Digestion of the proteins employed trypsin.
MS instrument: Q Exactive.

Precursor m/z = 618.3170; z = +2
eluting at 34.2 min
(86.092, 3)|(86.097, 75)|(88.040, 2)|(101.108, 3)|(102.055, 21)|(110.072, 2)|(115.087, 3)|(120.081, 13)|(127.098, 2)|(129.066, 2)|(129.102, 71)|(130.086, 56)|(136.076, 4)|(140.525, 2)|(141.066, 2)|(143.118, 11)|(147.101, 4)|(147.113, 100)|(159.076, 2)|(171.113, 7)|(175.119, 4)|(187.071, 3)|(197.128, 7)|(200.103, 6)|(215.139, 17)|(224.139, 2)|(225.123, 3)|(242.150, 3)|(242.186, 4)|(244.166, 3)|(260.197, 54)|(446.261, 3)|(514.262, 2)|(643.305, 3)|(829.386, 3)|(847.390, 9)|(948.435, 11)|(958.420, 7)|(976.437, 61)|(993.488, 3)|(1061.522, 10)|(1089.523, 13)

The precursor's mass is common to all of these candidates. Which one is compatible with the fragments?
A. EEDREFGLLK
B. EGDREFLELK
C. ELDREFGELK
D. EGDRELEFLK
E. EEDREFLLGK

Answer: C
Compare the matched b and y ions: 4 for A, 6 for B, 8 for C, 5 for D and 2 for E.

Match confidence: 99%
Fragment annotation:
immonium L/I	86.10
immonium D	88.04
immonium K	101.11
a1	102.06
immonium F	120.08
y1-H2O	129.10
y1-NH3	130.09
y1	147.11
internal GE-CO	159.08
internal GE	187.07
a2	215.14
b2-H2O	225.12
y2-H2O	242.19
y2	260.20
y4	446.26
b4	514.26
b5	643.31
b7-H2O	829.39
b7	847.39
a8	948.44
b8-H2O	958.42
b8	976.44
a9	1061.52
b9	1089.52